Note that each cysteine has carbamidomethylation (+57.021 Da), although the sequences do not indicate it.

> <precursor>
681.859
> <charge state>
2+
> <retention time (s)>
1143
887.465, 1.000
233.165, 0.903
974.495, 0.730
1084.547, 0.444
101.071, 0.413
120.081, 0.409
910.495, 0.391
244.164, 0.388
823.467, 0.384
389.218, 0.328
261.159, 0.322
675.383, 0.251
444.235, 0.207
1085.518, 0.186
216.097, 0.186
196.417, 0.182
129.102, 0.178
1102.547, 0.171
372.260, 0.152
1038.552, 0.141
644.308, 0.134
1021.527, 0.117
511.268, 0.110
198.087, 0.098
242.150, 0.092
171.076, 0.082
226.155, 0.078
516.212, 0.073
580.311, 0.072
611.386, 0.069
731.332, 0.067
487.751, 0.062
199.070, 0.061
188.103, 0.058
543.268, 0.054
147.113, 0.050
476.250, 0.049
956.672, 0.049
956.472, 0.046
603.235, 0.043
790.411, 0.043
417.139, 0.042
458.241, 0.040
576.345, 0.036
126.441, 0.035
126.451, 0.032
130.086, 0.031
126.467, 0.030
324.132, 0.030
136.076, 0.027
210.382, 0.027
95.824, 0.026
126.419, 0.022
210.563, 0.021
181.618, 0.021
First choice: FLQSPDGM[Oxidation]VKPK (99%)
Modified residues: oxidation on M8; Matched intensity: 87%; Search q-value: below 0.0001; Source protein: PAS domain-containing protein (SMACR_06136, A0A8S8ZFR1); Observed mass: 1361.703 Da
Annotated peaks: imm(Q) 101.07, imm(F) 120.08, y1-H2O 129.10, y1-NH3 130.09, y1 147.11, int(QS-CO) 188.10, int(QS-H2O) 198.09, int(QS) 216.10, y2-H2O 226.16, a2 233.17, int(LQ) 242.15, y2 244.16, b2 261.16, y3 372.26, b3 389.22, y8++ 444.24, b4-H2O 458.24, b4 476.25, y9++ 487.75, int(PDGM[Oxidation]V) 516.21, y10-NH3++ 543.27, y6-CH4SO 611.39, int(PDGM[Oxidation]VK) 644.31, y6 675.38, y7 790.41, y8-CH4SO 823.47, y8 887.47, y9-CH4SO 910.50, y9 974.50, y10-CH4SO 1038.55, y10-H2O 1084.55, y10-NH3 1085.52, y10 1102.55

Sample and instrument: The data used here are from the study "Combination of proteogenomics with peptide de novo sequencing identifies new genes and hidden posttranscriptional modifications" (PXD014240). The sample was taken from Sordaria macrospora. Sample details: strain: R19027 (wild type); genotype: wild type; genome: PRJNA391581; material: mycelium; time: 7 days; medium: BMM liquid medium; method: trypsin digestion, pH 8. Peptides were produced with trypsin as the protease.